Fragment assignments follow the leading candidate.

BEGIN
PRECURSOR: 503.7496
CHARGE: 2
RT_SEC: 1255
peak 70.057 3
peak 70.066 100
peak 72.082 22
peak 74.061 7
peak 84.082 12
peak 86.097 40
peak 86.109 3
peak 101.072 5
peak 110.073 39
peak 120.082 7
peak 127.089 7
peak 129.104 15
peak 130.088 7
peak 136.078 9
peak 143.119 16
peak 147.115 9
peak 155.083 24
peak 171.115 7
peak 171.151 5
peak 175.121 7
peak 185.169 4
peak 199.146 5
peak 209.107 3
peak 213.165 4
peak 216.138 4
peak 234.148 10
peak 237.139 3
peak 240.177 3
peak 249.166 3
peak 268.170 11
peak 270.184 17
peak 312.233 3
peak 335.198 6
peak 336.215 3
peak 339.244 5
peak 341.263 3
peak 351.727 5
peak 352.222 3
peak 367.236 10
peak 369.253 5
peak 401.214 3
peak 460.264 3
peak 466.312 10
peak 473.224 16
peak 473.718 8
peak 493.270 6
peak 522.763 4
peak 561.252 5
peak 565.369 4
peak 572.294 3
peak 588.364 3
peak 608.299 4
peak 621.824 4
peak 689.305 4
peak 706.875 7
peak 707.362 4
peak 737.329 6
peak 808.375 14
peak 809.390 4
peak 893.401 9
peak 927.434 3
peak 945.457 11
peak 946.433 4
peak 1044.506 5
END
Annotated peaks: 175.121 -> y1 | 401.214 -> y3 | 561.252 -> y4 | 689.305 -> y5 | 893.401 -> y7 | 171.115 -> b2 | 143.119 -> a2 | 70.066 -> Imm-P | 86.097 -> Imm-L/I | 101.072 -> Imm-Q | 120.082 -> Imm-F
Likeliest peptide: IGFQC[Carbamidomethyl]PER
Assignment confidence: confident
Also possible: none close
Monoisotopic mass: 1005.4702 Da
Matched intensity: 34%
Bond coverage: 6 of 7
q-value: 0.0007
Protein's organism: Homo sapiens

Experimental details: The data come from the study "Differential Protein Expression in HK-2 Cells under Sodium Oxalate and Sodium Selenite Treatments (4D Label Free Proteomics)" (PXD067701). The sample was prepared from Homo sapiens. Sample conditions: strain: HK-2; material: cells. The protease here was trypsin. Instrument and fragmentation method: Q Exactive, HCD.